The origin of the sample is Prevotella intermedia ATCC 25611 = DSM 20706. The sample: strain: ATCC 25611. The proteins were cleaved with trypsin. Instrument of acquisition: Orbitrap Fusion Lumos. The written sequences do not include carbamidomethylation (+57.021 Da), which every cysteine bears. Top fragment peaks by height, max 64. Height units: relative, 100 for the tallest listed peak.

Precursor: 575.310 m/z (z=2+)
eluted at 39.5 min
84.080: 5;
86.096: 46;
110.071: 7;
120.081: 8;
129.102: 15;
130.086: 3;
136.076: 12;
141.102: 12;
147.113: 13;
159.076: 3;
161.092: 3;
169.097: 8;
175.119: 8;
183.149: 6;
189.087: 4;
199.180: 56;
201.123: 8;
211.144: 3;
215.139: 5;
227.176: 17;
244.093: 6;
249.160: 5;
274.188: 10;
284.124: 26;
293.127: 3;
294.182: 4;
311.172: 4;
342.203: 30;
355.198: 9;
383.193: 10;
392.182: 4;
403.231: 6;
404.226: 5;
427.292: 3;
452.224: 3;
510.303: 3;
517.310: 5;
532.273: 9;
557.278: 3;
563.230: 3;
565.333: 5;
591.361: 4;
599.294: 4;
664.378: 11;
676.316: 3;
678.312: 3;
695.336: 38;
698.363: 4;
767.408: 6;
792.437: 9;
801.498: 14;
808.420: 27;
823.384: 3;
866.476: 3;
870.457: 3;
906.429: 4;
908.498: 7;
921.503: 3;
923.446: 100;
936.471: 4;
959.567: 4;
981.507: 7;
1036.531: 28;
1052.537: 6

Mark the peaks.
175.119: y1 +R, 274.188: y2 +V, 403.231: y3 +E, 532.273: y4 +E, 695.336: y5 +Y, 808.420: y6 +I, 923.446: y7 +D, 1036.531: y8 +L, 227.176: b2 +IL, 342.203: b3 +D, 678.312: y5-NH3, 906.429: y7-NH3, 199.180: a2, 392.182: DIY internal, 86.096: imm(L/I), 136.076: imm(Y)

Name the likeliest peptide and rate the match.
  ILDIYEEVR, near certain, 99%
Probably mixed in: IEPLVFYNR, 2+, precursor 575.82. Ions: 452.224: y3, 599.294: y4, 698.363: y5, 908.498: y7